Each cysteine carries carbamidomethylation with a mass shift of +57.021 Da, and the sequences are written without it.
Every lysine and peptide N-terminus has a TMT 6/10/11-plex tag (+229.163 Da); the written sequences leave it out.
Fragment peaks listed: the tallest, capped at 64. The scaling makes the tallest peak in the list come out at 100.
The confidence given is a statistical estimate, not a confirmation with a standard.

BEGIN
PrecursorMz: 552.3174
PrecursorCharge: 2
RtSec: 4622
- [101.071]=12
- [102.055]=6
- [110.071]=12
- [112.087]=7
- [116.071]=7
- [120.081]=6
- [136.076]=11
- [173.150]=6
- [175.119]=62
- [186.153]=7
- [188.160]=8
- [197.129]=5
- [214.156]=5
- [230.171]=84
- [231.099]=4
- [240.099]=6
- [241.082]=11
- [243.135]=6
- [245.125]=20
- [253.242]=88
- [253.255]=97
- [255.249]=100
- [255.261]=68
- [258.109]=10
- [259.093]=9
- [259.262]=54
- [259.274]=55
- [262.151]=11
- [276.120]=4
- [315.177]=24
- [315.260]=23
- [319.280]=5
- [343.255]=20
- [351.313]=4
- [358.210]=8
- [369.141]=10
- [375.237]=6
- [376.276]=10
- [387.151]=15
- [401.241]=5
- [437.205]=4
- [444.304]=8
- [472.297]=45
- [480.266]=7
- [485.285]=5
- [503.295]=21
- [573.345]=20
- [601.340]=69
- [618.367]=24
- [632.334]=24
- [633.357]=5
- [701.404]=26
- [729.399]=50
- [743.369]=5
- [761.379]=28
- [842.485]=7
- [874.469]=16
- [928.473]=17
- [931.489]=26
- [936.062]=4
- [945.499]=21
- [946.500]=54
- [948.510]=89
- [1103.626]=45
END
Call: IEEQLSR
Assignment confidence: 99%
Also possible: none in contention
Elemental formula: C44[13C]4H83N12[15N]O16
Theoretical neutral mass: 1102.6185 Da
Precursor error: +1.6 ppm
Intensity explained: 42%
Backbone bonds with an ion: 6 of 6
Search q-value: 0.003
Residues the ladder does not order: none
Fragment ions: 101.071 [imm Q], 102.055 [imm E], 112.087 [imm R-17], 175.119 [y1], 230.171 [tag ion], 245.125 [y2-17], 262.151 [y2], 315.260 [a1], 343.255 [b1], 358.210 [y3-17], 369.141 [int. EEQ-18], 375.237 [y3], 387.151 [int. EEQ], 444.304 [a2], 472.297 [b2], 485.285 [y4-18], 503.295 [y4], 573.345 [a3], 601.340 [b3], 632.334 [y5], 701.404 [a4], 729.399 [b4], 743.369 [y6-18], 761.379 [y6], 842.485 [b5], 1103.626 [parent]

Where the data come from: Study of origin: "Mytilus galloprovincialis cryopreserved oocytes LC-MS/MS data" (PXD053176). Origin (species): Mytilus galloprovincialis. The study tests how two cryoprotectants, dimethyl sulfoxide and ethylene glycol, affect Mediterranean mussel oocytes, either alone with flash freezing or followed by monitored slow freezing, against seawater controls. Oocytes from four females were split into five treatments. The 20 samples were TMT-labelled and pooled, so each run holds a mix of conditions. Sample details: material: oocytes; multiplexed conditions: seawater control, DMSO 1.5 M, ethylene glycol 1.5 M, each cryoprotectant with flash freezing or monitored slow freezing; fraction: 2. Digestion: trypsin. Analysis was carried out on LTQ Orbitrap Elite.